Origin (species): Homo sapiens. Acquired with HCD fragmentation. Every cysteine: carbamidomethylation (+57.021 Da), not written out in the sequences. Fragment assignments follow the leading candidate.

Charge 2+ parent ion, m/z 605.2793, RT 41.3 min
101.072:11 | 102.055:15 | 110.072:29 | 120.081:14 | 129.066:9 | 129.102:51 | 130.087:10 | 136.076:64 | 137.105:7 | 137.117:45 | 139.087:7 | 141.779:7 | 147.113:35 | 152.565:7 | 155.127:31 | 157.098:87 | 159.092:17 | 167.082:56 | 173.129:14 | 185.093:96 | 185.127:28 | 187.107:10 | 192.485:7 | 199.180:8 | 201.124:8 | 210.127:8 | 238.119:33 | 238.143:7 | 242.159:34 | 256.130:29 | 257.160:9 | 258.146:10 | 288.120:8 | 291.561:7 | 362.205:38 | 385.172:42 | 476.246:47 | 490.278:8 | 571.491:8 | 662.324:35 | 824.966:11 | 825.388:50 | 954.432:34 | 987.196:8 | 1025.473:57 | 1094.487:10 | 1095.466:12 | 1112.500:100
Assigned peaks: 1112.50 -> y(9), 185.09 -> b(2), 157.10 -> a(2), 136.08 -> Y immonium, 1025.47 -> y(8), 167.08 -> b(2)-H2O, 129.10 -> y(1)-H2O, 825.39 -> y(6), 476.25 -> y(4), 385.17 -> b(4), 362.21 -> y(3), 147.11 -> y(1), 662.32 -> y(5), 954.43 -> y(7), 238.12 -> b(3)-H2O, 256.13 -> b(3), 159.09 -> W immonium, 102.06 -> E immonium, 1095.47 -> y(9)-NH3, 101.07 -> Q immonium, 1094.49 -> y(9)-H2O, 258.15 -> y(2)-NH3, 130.09 -> y(1)-NH3, 257.16 -> y(2)-H2O, 288.12 -> int(SAE)
Candidate: PSAEYWNSQK - confident, 99%
Modifications: none
Formula: C54H76N14O18
Intensity explained: 75%
Backbone bonds with an ion: 8 of 9
Order not shown by the fragments: S8-Q9